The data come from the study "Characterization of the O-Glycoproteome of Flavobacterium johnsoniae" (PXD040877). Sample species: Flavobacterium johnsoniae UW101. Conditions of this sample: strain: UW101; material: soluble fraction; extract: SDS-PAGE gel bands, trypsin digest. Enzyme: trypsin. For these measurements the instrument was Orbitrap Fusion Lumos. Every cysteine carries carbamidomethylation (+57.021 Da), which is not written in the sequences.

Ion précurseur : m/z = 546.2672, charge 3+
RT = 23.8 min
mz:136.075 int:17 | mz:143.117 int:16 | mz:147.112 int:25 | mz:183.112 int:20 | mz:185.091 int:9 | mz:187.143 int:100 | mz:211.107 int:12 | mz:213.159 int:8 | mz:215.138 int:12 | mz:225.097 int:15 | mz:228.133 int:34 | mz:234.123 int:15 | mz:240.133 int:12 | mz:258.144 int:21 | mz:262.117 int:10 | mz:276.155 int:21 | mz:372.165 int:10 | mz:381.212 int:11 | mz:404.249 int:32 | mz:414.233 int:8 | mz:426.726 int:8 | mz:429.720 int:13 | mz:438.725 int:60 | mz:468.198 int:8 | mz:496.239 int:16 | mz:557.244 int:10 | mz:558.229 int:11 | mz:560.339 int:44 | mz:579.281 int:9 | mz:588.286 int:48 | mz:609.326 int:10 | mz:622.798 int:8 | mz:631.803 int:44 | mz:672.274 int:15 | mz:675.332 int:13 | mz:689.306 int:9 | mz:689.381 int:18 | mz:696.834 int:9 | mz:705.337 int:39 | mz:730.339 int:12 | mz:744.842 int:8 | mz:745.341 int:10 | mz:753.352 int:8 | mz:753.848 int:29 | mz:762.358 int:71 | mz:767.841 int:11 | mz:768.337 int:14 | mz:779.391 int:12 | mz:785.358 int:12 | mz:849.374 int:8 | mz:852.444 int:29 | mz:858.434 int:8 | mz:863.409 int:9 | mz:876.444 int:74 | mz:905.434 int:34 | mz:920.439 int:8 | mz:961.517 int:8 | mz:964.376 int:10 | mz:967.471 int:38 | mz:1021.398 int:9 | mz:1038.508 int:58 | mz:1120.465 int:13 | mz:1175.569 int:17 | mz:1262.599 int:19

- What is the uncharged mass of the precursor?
  Taking the proton mass 1.00728 off the m/z and then multiplying by 3 gives 1635.780 Da.

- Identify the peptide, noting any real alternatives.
  #1 INFSHADYEGVKEK (99%)

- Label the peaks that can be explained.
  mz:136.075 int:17 immonium Y | mz:143.117 int:16 ? | mz:147.112 int:25 y1 | mz:183.112 int:20 ? | mz:185.091 int:9 ? | mz:187.143 int:100 ? | mz:211.107 int:12 b2-NH3 | mz:213.159 int:8 ? | mz:215.138 int:12 ? | mz:225.097 int:15 int SH | mz:228.133 int:34 b2 | mz:234.123 int:15 int NF-CO | mz:240.133 int:12 ? | mz:258.144 int:21 y2-H2O | mz:262.117 int:10 int NF | mz:276.155 int:21 y2 | mz:372.165 int:10 int FSH | mz:381.212 int:11 ? | mz:404.249 int:32 y3 | mz:414.233 int:8 int EGVK | mz:426.726 int:8 y7^2 | mz:429.720 int:13 ? | mz:438.725 int:60 ? | mz:468.198 int:8 ? | mz:496.239 int:16 ? | mz:557.244 int:10 ? | mz:558.229 int:11 ? | mz:560.339 int:44 y5 | mz:579.281 int:9 y10-H2O^2 | mz:588.286 int:48 y10^2 | mz:609.326 int:10 ? | mz:622.798 int:8 y11-H2O^2 | mz:631.803 int:44 y11^2 | mz:672.274 int:15 ? | mz:675.332 int:13 ? | mz:689.306 int:9 ? | mz:689.381 int:18 y6 | mz:696.834 int:9 ? | mz:705.337 int:39 y12^2 | mz:730.339 int:12 ? | mz:744.842 int:8 ? | mz:745.341 int:10 ? | mz:753.352 int:8 y13-H2O^2 | mz:753.848 int:29 y13-NH3^2 | mz:762.358 int:71 y13^2 | mz:767.841 int:11 ? | mz:768.337 int:14 b7-NH3 | mz:779.391 int:12 ? | mz:785.358 int:12 b7 | mz:849.374 int:8 ? | mz:852.444 int:29 y7 | mz:858.434 int:8 ? | mz:863.409 int:9 ? | mz:876.444 int:74 ? | mz:905.434 int:34 ? | mz:920.439 int:8 ? | mz:961.517 int:8 ? | mz:964.376 int:10 ? | mz:967.471 int:38 y8 | mz:1021.398 int:9 ? | mz:1038.508 int:58 y9 | mz:1120.465 int:13 ? | mz:1175.569 int:17 y10 | mz:1262.599 int:19 y11